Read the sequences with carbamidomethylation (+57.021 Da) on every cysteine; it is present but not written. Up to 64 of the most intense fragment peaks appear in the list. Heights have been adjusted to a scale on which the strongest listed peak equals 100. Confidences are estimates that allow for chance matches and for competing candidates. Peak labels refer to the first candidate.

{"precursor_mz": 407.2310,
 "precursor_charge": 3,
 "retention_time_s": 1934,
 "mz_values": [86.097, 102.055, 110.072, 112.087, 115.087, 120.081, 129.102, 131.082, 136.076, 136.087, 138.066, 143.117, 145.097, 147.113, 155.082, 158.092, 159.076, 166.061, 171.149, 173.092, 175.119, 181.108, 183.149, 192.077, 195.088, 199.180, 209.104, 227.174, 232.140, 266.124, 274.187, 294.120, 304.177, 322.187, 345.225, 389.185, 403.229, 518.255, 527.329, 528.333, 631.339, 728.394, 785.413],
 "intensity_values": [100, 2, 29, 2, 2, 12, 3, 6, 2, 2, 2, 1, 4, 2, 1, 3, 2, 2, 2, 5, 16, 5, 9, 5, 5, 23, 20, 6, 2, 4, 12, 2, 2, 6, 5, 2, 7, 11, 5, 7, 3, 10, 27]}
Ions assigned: y1 +R 175.119 | y2 +V 274.187 | y3 +E 403.229 | y4 +D 518.255 | y5 +L 631.339 | y6 +P 728.394 | y7 +G 785.413 | b2 +LL 227.174 | y1-NH3 158.092 | a2 199.180 | internal-GP 155.082 | internal-AH-CO 181.108 | internal-HG 195.088 | internal-AH 209.104 | internal-AHG 266.124 | internal-LAH 322.187 | imm L/I 86.097 | imm E 102.055 | imm H 110.072 | imm R-NH3 112.087
Match: LLAHGPLDEVR
P(correct): 99%
Competing matches: none found
Modifications: none; Molecular formula: C54H90N16O16; Calculated mass: 1218.6721 Da; Precursor error: -0.7 ppm; Intensity explained: 77%; Residues the ladder does not order: A3-H4

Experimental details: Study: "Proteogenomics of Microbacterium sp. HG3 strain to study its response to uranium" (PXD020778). Sampled organism(s): Microbacterium sp. The sample: strain: HG3. Cleavage enzyme: trypsin. Data acquired on Q Exactive HF.